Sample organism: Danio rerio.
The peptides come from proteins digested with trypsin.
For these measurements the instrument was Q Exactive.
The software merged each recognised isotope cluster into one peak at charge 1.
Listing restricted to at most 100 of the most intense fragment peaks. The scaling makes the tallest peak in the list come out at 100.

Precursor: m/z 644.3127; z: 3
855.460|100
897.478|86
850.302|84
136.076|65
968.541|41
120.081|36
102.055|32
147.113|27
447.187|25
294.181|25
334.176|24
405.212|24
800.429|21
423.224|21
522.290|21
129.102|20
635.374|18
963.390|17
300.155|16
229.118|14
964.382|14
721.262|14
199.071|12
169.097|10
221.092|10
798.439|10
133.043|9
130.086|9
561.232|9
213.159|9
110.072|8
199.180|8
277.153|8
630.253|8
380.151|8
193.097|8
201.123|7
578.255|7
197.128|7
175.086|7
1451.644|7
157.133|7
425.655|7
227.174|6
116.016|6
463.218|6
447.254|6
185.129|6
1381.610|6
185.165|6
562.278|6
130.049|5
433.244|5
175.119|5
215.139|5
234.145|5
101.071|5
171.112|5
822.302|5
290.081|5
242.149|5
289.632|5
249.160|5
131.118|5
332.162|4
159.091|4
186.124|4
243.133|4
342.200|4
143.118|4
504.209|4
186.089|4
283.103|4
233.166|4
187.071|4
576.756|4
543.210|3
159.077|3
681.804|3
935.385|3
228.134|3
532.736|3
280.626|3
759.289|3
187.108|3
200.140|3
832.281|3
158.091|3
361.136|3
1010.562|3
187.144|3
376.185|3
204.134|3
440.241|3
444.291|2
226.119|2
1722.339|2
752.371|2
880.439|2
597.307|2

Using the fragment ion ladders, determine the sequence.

Precursor at m/z 644.3127 and 3+, hence neutral mass 1929.916 Da.

y series, read from the C-terminus, beginning at water plus a proton (19.018):
y1 147.113: +128.095 = K
y2 294.181: +147.068 = F
y3 423.224: +129.043 = E
y4 522.290: +99.066 = V
y5 635.374: +113.084 = L/I
y6 798.439: +163.065 = Y
y7 855.460: +57.021 = G
y8 968.541: +113.081 = L/I
Subtract the last y ion from the whole peptide (MH+): 962.38 = a gap that this step does not resolve

Start at 1.007 (a proton) and follow the b series from the N-terminus:
b2 169.097: +168.090 = a gap, perhaps A + P
b3 332.162: +163.065 = Y
b4 447.187: +115.025 = D
b5 504.209: +57.022 = G
b6 561.232: +57.023 = G
b7 721.262: +160.030 = C(+57.02)
b8 850.302: +129.040 = E
b9 963.390: +113.088 = L/I

From these steps alone: [168.090]YDGGC(+57.02)ELLGYLVEFK. L = Leu or Ile.

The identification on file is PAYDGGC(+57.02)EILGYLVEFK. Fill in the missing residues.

- PA: calculated 168.090, observed 168.090
Its calculated mass is 1929.918 Da, and the precursor gives 1929.916.

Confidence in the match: firm, 99%
Annotated peaks: 102.055 [imm E]; 120.081 [imm F]; 129.102 [y1-H2O]; 130.086 [y1-NH3]; 133.043 [imm C(cam)]; 136.076 [imm Y]; 143.118 [int(LG-CO)]; 147.113 [y1]; 169.097 [b2]; 171.112 [int(LG)]; 185.165 [int(LV-CO)]; 193.097 [int(GY-CO)]; 199.180 [int(IL-CO)]; 201.123 [int(VE-CO)]; 213.159 [int(LV)]; 215.139 [int(EI-CO)]; 221.092 [int(GY)]; 227.174 [int(IL)]; 229.118 [int(VE)]; 243.133 [int(EI)]; 277.153 [y2-NH3]; 290.081 [int(C(+57.02)E)]; 294.181 [y2]; 332.162 [b3]; 334.176 [int(LGY)]; 342.200 [int(LVE)]; 376.185 [int(VEF)]; 405.212 [y3-H2O]; 423.224 [y3]; 433.244 [int(GYLV)]; 447.187 [b4]; 504.209 [b5]; 522.290 [y4]; 561.232 [b6]; 635.374 [y5]; 721.262 [b7]; 798.439 [y6]; 850.302 [b8]; 855.460 [y7]; 963.390 [b9]; 968.541 [y8]